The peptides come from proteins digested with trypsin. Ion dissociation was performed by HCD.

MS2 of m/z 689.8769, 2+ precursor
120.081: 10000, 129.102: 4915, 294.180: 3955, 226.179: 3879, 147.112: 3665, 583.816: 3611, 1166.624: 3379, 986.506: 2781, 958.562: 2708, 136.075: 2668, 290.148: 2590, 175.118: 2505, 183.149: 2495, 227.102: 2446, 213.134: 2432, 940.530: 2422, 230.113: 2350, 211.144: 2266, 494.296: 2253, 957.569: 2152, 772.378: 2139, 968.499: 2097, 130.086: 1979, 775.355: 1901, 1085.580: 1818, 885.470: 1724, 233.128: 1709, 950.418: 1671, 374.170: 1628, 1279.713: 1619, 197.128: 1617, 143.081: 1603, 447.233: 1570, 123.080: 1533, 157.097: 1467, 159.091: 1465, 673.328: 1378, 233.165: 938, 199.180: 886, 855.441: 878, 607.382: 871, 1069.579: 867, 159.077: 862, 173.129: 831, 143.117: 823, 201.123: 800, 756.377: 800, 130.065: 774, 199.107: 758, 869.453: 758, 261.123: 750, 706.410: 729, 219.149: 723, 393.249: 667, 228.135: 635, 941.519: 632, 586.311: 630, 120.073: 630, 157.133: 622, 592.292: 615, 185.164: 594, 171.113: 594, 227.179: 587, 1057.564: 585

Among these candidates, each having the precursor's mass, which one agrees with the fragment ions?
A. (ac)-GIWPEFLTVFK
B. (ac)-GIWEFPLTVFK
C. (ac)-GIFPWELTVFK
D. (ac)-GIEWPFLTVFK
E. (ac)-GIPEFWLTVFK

Answer: E

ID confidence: probable, 90%
Fragment assignments: 147.112 y1+; 294.180 y2+; 393.249 y3+; 494.296 y4+; 607.382 y5+; 940.530 y7+; 1069.579 y8+; 1166.624 y9+; 583.816 y9++; 1279.713 y10+; 772.378 b6+; 986.506 b8+; 1085.580 b9+; 129.102 y1-H2O+; 130.086 y1-NH3+; 968.499 b8-H2O+; 374.170 internal-PEF; 120.081 immonium F; 159.091 immonium W